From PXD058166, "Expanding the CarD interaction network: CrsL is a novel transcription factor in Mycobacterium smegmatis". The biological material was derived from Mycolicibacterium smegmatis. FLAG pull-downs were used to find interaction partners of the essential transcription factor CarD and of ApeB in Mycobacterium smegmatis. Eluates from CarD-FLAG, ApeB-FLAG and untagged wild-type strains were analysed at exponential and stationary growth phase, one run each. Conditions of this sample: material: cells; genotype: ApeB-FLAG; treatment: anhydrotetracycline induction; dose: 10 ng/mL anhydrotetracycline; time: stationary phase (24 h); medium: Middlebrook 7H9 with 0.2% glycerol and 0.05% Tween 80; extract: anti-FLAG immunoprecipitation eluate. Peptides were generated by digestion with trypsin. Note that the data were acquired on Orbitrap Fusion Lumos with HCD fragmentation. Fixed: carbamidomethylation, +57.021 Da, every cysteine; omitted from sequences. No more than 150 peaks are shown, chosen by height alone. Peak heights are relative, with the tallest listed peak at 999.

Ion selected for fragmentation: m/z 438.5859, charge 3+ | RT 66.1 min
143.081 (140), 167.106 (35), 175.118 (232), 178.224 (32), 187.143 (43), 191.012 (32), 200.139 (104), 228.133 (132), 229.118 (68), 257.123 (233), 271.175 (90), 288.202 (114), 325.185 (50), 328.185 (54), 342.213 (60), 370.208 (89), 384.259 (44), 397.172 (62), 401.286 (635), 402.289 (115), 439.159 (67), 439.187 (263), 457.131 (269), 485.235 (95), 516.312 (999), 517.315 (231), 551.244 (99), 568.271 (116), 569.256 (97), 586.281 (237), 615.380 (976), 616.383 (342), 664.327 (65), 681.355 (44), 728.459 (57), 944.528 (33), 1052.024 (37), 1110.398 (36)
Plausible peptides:
  AANLDTIVDLLR [secure, 99%]
Mods: none; Molecular formula: C57H100N16O19; Calculated mass: 1312.7351 Da; Precursor error: +0.6 ppm; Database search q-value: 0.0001; Source protein: Nitrilase/cyanide hydratase and apolipoprotein N-acyltransferase (MSMEG_3347, A0QXL6)
Fragment annotation:
175.118 → y1
288.202 → y2
401.286 → y3
516.312 → y4
615.380 → y5
728.459 → y6
143.081 → b2
257.123 → b3
370.208 → b4
485.235 → b5
586.281 → b6
271.175 → y2-NH3
384.259 → y3-NH3
568.271 → b6-H2O
569.256 → b6-NH3
681.355 → b7-H2O
342.213 → a4
200.139 → internal NL-CO
228.133 → internal NL
229.118 → internal LD
328.185 → internal IVD
402.289 → y3 isotope
517.315 → y4 isotope
616.383 → y5 isotope